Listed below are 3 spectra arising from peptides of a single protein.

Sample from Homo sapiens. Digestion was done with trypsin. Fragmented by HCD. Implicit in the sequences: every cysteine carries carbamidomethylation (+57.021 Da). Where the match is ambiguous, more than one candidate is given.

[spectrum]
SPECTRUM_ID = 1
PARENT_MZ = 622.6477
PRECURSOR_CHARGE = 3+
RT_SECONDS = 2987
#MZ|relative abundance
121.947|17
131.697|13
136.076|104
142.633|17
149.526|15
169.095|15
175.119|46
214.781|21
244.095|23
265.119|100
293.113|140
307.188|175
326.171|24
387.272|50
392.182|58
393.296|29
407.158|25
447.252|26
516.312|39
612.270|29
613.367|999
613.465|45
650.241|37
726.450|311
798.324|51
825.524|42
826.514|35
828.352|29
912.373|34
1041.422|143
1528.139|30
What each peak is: y1 +R = 175.119; y3 +VL = 387.272; y4 +E = 516.312; y5 +P = 613.367; y5^2 = 307.188; y6 +I = 726.450; y7 +V = 825.524; b2 +YE = 293.113; b3 +V = 392.182; b5 +YG = 612.270; b7 +GE = 798.324; b8 +N = 912.373; b9 +E = 1041.422; a2 = 265.119; int(EN) = 244.095; int(PEV) = 326.171; int(YGGE) = 407.158; Y immonium = 136.076
Proposed sequence: YEVYGGENEVIPEVLR (0.99)

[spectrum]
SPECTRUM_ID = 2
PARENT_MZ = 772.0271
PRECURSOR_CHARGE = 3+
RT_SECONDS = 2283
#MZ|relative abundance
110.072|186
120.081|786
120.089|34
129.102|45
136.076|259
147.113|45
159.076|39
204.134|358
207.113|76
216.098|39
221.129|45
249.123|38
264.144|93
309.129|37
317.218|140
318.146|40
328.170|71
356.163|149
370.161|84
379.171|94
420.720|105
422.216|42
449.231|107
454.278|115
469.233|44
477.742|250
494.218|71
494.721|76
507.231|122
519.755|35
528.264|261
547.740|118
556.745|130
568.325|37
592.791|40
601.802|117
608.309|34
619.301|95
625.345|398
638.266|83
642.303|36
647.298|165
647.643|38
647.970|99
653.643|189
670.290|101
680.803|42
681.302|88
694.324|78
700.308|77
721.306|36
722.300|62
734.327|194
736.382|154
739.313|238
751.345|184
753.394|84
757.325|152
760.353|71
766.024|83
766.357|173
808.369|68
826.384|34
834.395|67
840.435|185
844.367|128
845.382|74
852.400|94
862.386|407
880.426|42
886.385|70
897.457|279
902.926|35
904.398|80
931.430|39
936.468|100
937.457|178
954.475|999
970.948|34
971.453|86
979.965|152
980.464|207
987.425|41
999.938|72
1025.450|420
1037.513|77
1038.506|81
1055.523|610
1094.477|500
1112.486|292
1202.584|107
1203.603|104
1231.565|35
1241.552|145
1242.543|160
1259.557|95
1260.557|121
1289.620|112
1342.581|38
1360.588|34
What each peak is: y1 +K = 147.113; y2 +G = 204.134; y3 +L = 317.218; y4 +H = 454.278; y5 +N = 568.325; y6 +G = 625.345; y7 +Q = 753.394; y8 +S = 840.435; y8^2 = 420.720; y9 +G = 897.457; y9^2 = 449.231; y10 +G = 954.475; y10^2 = 477.742; y11 +T = 1055.523; y11^2 = 528.264; y12 +F = 1202.584; y12^2 = 601.802; y13 +S = 1289.620; y16^2 +SQY = 834.395; y17^2 +H = 902.926; y18^2 +G = 931.430; y19^2 +P = 979.965; y19^3 = 653.643; b3 +(-17.03)-QML = 356.163; b6 +PGH = 647.298; b7 +S = 734.327; b8 +Q = 862.386; b9 +Y = 1025.450; b10 +S = 1112.486; b10^2 = 556.745; b11 +F = 1259.557; b12 +T = 1360.588; b12^2 = 680.803; b16^2 = 845.382; y1-H2O = 129.102; y6-NH3 = 608.309; y7-NH3 = 736.382; y9-NH3 = 880.426; y10-H2O = 936.468; y10-NH3 = 937.457; y10-NH3^2 = 469.233; y11-H2O = 1037.513; y11-NH3 = 1038.506; y11-NH3^2 = 519.755; y12-H2O^2 = 592.791; y19-H2O^2 = 970.948; y19-NH3^2 = 971.453; b8-H2O = 844.367; b10-H2O = 1094.477; b10-H2O^2 = 547.740; b11-H2O = 1241.552; b11-NH3 = 1242.543; b12-H2O = 1342.581; b13-H2O^2 = 700.308; a3 = 328.170; a6 = 619.301; a11 = 1231.565; parent-H2O^3 = 766.024; parent-NH3^3 = 766.357; int(TG) = 159.076; int(SQ) = 216.098; int(FT-CO) = 221.129; int(FT) = 249.123; int(GNH) = 309.129; int(PGHS) = 379.171; int(GNHL) = 422.216; int(PGHSQ) = 507.231; int(PGHSQY) = 670.290; H immonium = 110.072; F immonium = 120.081; Y immonium = 136.076; y19^2 isotope = 980.464; b11 isotope = 1260.557
Proposed sequence: (-17.03)-QMLPGHSQYSFTGGSQGNHLGK (0.99)

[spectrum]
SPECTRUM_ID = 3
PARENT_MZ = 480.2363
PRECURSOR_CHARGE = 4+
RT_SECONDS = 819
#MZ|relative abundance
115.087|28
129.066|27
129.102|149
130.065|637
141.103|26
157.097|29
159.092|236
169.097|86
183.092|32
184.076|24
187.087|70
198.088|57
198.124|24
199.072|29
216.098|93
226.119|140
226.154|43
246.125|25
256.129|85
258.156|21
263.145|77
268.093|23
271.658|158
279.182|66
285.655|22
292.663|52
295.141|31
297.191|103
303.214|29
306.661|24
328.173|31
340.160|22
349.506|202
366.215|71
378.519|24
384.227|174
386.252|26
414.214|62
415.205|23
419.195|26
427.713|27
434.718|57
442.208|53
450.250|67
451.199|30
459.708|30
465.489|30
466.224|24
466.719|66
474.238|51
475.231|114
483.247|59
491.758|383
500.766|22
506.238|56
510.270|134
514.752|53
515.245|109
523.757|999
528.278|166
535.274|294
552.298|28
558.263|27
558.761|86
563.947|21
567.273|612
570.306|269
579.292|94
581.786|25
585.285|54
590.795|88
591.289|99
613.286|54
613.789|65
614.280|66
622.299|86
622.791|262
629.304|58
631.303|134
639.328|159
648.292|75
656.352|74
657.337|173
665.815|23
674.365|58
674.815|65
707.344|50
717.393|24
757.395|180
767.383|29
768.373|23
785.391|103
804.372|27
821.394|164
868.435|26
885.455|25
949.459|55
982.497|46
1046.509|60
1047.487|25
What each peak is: y2 +RK = 303.214; y3 +M(+15.99) = 450.250; y4 +E = 579.292; y5 +Q = 707.344; y6 +N = 821.394; y7 +Q = 949.459; y7^2 = 475.231; y8 +P = 1046.509; y8^2 = 523.757; y8^3 = 349.506; y9^2 +S = 567.273; y9^3 = 378.519; y10^2 +Q = 631.303; y11^2 +S = 674.815; b2 +KP = 226.154; b3 +A = 297.191; b4 +S = 384.227; b5 +W = 570.306; b5^2 = 285.655; b6 +S = 657.337; b7 +Q = 785.391; y1-H2O = 129.102; y3-CH4SO = 386.252; y6-CH4SO = 757.395; y6-NH3 = 804.372; y7-CH4SO = 885.455; y7-H2O^2 = 466.224; y7-NH3^2 = 466.719; y8-CH4SO^2 = 491.758; y8-H2O^2 = 514.752; y8-NH3^2 = 515.245; y9-CH4SO^2 = 535.274; y9-H2O^2 = 558.263; y9-NH3^2 = 558.761; y10-H2O^2 = 622.299; y10-NH3^2 = 622.791; y11-H2O^2 = 665.815; b3-H2O = 279.182; b4-H2O = 366.215; b5-H2O = 552.298; b6-H2O = 639.328; b7-H2O = 767.383; b7-NH3 = 768.373; b8-H2O^2 = 427.713; int(PA-CO) = 141.103; int(PA) = 169.097; int(SQ-H2O) = 198.088; int(PQ-CO) = 198.124; int(SQ) = 216.098; int(PQ) = 226.119; int(PAS) = 256.129; int(PQN) = 340.160; int(PASW) = 442.208; W immonium = 159.092
Proposed sequence: KPASWSQSPQNQEM(+15.99)RK (0.99)

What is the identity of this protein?
Storkhead-box protein 1 (STOX1, Q6ZVD7).

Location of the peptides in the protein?
YEVYGGENEVIPEVLR (607-622), QMLPGHSQYSFTGGSQGNHLGK (750-771), KPASWSQSPQNQEMRK (880-895).

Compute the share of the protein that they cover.
They cover 5% of the protein, 54 of its 989 residues.